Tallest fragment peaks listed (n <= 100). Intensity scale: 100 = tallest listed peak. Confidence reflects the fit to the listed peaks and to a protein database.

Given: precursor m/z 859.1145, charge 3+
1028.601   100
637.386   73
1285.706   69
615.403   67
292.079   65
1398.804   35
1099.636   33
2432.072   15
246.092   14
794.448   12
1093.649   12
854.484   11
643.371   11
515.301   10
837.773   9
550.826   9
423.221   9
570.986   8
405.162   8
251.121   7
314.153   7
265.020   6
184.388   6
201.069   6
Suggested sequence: MC[Carbamidomethyl]IAETIMNLIWAPITDLKDVK [0.90]
Modified residues: carbamidomethylation on C2
Molecular formula: C115H191N27O33S3
Calculated mass: 2574.3260 Da
Precursor error: -1.7 ppm
Bonds covered: 6 of 21
Protein's organism: Caenorhabditis elegans
Precursor neutral mass: 2574.322 Da
Marked peaks:
246.092 → internal-MN
292.079 → b2
405.162 → b3
643.371 → y11^2+
1028.601 → y9
1099.636 → y10
1285.706 → y11
1398.804 → y12

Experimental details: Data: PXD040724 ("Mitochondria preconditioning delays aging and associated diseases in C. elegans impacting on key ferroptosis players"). Sample species: Caenorhabditis elegans. Proteolysis was carried out with trypsin. For these measurements the instrument was Q Exactive.